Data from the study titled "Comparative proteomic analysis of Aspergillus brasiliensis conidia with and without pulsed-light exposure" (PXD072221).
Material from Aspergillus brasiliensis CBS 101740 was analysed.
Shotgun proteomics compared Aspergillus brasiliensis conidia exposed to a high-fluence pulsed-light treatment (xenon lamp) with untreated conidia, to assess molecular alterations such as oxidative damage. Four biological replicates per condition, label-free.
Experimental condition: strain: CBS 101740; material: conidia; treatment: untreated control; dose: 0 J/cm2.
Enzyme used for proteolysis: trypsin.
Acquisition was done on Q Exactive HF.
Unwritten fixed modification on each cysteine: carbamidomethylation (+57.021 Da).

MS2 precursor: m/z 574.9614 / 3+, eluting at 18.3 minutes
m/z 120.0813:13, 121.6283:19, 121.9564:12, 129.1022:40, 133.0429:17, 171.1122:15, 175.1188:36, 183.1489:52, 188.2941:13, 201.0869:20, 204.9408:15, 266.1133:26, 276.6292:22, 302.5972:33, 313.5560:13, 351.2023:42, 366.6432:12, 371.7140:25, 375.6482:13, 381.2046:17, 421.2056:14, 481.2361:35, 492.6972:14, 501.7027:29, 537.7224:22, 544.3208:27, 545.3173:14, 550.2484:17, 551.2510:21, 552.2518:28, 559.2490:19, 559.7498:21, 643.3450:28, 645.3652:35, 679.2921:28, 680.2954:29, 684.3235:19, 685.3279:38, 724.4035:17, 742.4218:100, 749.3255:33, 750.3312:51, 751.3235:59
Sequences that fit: {"DGKNHVVACPTAANLR": "90%"}
Molecular formula: C71H119N25O23S
Mass error: -0.4 ppm
Cleavages seen: 5 of 15
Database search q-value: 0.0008
Neutral mass: 1721.862 Da
Order taken from the database: D1-H5, V6-C9, A12-L15
Fragment matches:
133.0429	imm C(cam)
175.1188	y1
276.6292	b5(2+)
371.7140	y7(2+)
544.3208	y5
552.2518	b5
645.3652	y6
724.4035	y7-H2O
742.4218	y7